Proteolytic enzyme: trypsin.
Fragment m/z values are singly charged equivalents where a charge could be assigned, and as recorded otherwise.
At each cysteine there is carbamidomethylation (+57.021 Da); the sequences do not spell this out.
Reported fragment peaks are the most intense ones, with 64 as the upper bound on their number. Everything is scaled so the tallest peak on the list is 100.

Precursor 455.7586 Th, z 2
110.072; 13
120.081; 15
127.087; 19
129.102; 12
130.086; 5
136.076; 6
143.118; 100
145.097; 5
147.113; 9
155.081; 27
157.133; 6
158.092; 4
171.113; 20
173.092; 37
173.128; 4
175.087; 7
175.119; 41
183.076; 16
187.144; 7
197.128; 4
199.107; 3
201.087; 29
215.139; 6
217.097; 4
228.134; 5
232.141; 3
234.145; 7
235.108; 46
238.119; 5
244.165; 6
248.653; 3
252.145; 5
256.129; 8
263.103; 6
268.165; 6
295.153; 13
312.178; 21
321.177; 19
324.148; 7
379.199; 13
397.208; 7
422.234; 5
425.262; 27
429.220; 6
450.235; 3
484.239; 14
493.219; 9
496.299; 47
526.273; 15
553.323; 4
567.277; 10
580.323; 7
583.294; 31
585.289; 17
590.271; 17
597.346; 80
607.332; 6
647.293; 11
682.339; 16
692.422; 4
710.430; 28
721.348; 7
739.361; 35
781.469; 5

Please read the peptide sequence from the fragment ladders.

The neutral mass calculated from the precursor m/z 455.7586 and charge 2+ is 909.503 Da.

Take water plus a proton (19.018) as the start and read the y series from the C-terminus:
y1 175.119: +156.101 = R
y2 312.178: +137.059 = H
y3 425.262: +113.084 = L/I
y4 496.299: +71.037 = A
y5 597.346: +101.047 = T
y6 710.430: +113.084 = L/I
y7 781.469: +71.039 = A
From: last y ion; to: whole peptide (MH+); difference: 129.04 = E

Calculated mass 909.503 Da; matched peptide EALTALHR. The masses do not tell L from I, so that choice is not read from the ladders.

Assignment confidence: high, 99%
Assigned peaks: {"y5": 597.346, "y4": 496.299, "y1": 175.119, "a2": 173.092, "b2": 201.087, "y6": 710.430, "y3": 425.262, "y2": 312.178, "b2-H2O": 183.076, "imm(H)": 110.072, "y2-NH3": 295.153, "y5-NH3": 580.323, "b4-H2O": 397.208, "y7": 781.469, "y6-H2O": 692.422, "y1-NH3": 158.092, "y4++": 248.653}